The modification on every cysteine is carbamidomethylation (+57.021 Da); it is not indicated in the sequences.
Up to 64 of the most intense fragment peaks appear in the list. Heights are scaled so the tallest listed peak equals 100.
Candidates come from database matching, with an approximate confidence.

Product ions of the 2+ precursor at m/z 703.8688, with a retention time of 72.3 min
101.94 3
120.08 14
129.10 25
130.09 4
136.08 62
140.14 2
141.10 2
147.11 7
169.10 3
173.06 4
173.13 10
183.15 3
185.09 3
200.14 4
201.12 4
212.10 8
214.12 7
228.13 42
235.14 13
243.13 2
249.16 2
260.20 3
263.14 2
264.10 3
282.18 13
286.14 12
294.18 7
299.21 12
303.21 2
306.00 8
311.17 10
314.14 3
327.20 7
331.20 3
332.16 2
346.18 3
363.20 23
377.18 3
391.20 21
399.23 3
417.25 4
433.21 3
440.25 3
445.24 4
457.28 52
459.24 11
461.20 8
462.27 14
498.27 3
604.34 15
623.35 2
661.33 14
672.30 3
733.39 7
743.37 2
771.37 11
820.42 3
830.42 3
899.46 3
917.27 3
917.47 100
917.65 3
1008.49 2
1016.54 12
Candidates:
#1 GGLYVPSEFPNVK (secure, 99%)
Molecular formula: C66H99N15O19; Precursor mass error: -0.8 ppm; Matched intensity: 71%; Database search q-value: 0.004; Species: Clostridioides difficile; Observed mass: 1405.723 Da; Specificity: one end was not made by the enzyme; Residues whose order the peaks leave open: G1-L3, P10-V12
Peak assignments:
120.08	imm. F
129.10	y1-H2O
130.09	y1-NH3
136.08	imm. Y
147.11	y1
185.09	internal PS
200.14	a3
212.10	internal PN
214.12	internal NV
228.13	b3
235.14	internal YV-CO
263.14	internal YV
311.17	internal PNV
314.14	internal PSE
363.20	a4
391.20	b4
440.25	y4-NH3
457.28	y4
459.24	y8 2+
461.20	internal PSEF
604.34	y5
733.39	y6
820.42	y7
899.46	y8-H2O
917.47	y8
1016.54	y9

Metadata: The sample material stems from Clostridioides difficile 630. The sample: strain: 630; material: spores; extract: total spore proteins, urea 8 M. The protein sample was treated with trypsin for digestion. Setup: Q Exactive HF, HCD.